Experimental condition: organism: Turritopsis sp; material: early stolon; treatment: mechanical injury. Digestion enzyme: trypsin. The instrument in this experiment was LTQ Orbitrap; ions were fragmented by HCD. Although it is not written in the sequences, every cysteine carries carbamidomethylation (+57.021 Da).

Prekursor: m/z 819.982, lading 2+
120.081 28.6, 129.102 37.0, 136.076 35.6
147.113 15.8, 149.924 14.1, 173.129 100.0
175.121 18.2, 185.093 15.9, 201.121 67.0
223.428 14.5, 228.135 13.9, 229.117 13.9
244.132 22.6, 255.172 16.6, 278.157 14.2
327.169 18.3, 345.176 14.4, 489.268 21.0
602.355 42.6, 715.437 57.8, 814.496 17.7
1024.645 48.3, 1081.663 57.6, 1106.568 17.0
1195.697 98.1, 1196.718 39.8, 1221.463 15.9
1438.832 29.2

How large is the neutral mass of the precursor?
1637.949 Da, found by subtracting 1.00728 from the m/z and multiplying the difference by 2.

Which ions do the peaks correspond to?
129.102 -> y1-H2O+ | 147.113 -> y1+ | 173.129 -> a2+ | 201.121 -> b2+ | 228.135 -> int. QV | 229.117 -> int. LD | 244.132 -> int. VSG | 327.169 -> b4-H2O+ | 345.176 -> b4+ | 489.268 -> y4+ | 602.355 -> y5+ | 715.437 -> y6+ | 814.496 -> y7+ | 1024.645 -> y9+ | 1081.663 -> y10+ | 1195.697 -> y11+ | 1438.832 -> y14+

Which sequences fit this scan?
TVSGVNGPLVILDQVK
P(correct): 0.99

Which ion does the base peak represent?
m/z 173.129 corresponds to a2+, i.e. the first 2 residues (TV), charge 1+, minus CO.

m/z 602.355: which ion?
The peak at m/z 602.355 is assigned to y5+, which represents the last 5 residues (LDQVK), charge 1+.

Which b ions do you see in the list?
b2 and b4.

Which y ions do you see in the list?
y1, y4, y5, y6, y7, y9, y10, y11 and y14.